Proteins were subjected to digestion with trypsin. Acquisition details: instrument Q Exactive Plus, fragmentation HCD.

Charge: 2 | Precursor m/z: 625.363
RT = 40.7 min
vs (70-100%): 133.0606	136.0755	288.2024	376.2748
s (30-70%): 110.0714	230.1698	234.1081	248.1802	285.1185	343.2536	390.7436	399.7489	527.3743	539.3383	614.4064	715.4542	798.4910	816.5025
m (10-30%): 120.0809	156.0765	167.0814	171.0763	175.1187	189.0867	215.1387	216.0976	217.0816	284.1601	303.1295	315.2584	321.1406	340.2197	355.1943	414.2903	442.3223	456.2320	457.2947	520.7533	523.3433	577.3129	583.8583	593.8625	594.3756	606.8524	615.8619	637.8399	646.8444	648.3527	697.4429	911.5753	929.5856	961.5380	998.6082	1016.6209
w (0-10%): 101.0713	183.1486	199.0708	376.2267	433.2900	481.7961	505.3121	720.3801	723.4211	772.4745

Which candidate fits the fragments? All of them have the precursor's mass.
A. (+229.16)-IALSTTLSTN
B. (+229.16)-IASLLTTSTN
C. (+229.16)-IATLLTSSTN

Candidate A: (+229.16)-IALSTTLSTN.

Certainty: 99%
Identified fragments: y1 = 133.06, y2-H2O = 216.10, y2-NH3 = 217.08, tag ion = 230.17, y2 = 234.11, y3-H2O = 303.13, a1 = 315.26, y3 = 321.14, b1 = 343.25, b2 = 414.29, b3 = 527.37, b4 = 614.41, b5-H2O = 697.44, b5 = 715.45, b6-H2O = 798.49, b6 = 816.50, b7-H2O = 911.58, b7 = 929.59, b8-H2O = 998.61, b8 = 1016.62